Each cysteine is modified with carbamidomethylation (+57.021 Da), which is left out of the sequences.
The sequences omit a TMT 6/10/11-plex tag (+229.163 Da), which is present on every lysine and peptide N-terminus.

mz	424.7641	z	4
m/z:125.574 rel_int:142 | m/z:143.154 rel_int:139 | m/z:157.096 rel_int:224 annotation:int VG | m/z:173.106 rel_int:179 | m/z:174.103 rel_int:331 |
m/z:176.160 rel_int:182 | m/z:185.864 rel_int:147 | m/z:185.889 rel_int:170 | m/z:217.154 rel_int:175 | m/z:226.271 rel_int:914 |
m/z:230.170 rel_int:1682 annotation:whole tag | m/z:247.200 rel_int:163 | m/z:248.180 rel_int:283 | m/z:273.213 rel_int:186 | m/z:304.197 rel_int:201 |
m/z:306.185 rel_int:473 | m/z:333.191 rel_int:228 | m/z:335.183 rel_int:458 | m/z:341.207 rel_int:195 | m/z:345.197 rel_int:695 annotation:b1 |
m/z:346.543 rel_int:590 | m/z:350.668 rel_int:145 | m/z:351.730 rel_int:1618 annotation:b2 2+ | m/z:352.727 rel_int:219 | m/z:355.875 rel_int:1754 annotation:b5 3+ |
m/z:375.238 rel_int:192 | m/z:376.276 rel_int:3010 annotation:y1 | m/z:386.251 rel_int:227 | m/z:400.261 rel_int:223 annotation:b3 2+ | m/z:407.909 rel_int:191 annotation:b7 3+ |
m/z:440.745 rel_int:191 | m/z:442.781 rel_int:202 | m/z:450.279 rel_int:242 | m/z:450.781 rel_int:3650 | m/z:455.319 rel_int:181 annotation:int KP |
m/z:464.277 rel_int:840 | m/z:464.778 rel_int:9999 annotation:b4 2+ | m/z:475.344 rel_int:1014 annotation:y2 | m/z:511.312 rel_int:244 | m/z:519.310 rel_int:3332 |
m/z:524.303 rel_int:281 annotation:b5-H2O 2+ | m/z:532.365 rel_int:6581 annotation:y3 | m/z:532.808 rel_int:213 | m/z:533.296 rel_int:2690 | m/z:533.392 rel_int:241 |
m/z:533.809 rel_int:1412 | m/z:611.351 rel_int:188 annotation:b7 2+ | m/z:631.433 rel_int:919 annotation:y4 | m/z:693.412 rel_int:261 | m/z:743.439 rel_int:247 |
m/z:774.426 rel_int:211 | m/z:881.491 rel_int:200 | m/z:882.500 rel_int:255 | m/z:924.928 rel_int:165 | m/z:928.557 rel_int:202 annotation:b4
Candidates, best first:
#1 DKPEHVGVK, 99%
PTMs: only the fixed ones | Chemical formula: C68[13C]12H133N16[15N]3O20 | Theoretical neutral mass: 1695.0288 Da | Error: -0.9 ppm | Matched intensity: 58% | Bond coverage: 8 of 8 | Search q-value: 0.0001 | Protein match: Iron-sulfur cluster assembly 1 homolog, mitochondrial (ISCA1, Q9BUE6) | Order taken from the database: none

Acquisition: The material is from Homo sapiens. Recorded for this sample: strain: SaOS-2; material: osteosarcoma cells; tmt mix: MST4 overexpression and empty vector control, three replicates each. Enzyme: trypsin. These are HCD spectra acquired on Orbitrap Fusion.